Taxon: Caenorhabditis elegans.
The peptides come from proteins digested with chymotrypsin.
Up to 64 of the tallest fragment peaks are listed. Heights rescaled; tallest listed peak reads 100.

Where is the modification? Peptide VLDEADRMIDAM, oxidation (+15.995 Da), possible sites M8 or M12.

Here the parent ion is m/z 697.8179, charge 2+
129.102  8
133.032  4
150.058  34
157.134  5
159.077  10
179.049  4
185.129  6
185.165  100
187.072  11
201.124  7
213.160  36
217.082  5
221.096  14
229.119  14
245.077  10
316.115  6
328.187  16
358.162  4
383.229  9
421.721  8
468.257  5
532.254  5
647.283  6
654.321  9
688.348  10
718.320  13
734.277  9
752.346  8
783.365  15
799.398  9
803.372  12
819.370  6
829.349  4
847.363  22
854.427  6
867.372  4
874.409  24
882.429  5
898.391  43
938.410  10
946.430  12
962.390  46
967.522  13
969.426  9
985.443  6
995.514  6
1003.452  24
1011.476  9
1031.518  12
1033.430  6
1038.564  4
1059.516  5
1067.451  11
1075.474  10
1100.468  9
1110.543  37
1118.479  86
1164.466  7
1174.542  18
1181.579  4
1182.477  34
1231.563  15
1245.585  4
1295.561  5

The modification sits at M8, so the peptide is VLDEADRM(ox)IDAM. Agreement with y1 at 150.058, y2 at 221.096 and b10 at 1174.542 is found for M8 but not for M12.

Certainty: secure
Assigned peaks: y1 = 150.058; a2 = 185.165; b2 = 213.160; y2 = 221.096; internal-DEA = 316.115; b3 = 328.187; internal-LDE = 358.162; internal-DRM(ox)I = 532.254; y6-64 = 688.348; y6 = 752.346; b7 = 799.398; y7-64 = 803.372; y7 = 867.372; y8-64 = 874.409; b8-64 = 882.429; y8 = 938.410; b8 = 946.430; b9-64 = 995.514; y9-64 = 1003.452; a9 = 1031.518; b9 = 1059.516; y9 = 1067.451; b10-64 = 1110.543; y10-64 = 1118.479; y10-18 = 1164.466; b10 = 1174.542; b11-64 = 1181.579; y10 = 1182.477; y11-64 = 1231.563; b11 = 1245.585; y11 = 1295.561